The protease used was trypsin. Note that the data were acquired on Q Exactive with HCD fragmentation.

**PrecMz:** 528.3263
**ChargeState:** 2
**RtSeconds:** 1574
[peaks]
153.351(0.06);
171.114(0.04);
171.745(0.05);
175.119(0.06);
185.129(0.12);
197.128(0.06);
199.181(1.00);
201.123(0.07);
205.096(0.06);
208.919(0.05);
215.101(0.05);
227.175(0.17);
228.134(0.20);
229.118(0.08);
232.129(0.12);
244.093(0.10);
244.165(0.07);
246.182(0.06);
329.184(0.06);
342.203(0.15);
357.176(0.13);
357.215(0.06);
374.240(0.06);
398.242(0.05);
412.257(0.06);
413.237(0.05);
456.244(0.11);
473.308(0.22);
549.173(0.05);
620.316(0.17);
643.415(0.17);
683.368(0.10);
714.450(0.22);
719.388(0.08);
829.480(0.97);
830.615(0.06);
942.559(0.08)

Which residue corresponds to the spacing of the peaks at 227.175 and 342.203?
The residue matching the gap of 115.028 is asparagine (N) with deamidation, residue mass 115.027.

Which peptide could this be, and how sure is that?
LIN(+0.98)AGIVQVK
Probability: 99%
Alternatives: none

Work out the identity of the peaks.
246.182 [y2], 374.240 [y3], 473.308 [y4], 643.415 [y6], 714.450 [y7], 829.480 [y8], 942.559 [y9], 227.175 [b2], 342.203 [b3], 413.237 [b4], 357.215 [y3-NH3], 199.181 [a2], 171.114 [internal GI], 201.123 [internal IN(+0.98)-CO], 228.134 [internal VQ], 229.118 [internal IN(+0.98)], 244.093 [internal N(+0.98)AG], 357.176 [internal IN(+0.98)AG], 398.242 [internal GIVQ]

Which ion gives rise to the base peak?
m/z 199.181 is labelled a2, which refers to the first 2 residues (LI), charge 1+, minus CO.

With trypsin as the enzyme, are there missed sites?
No site was missed.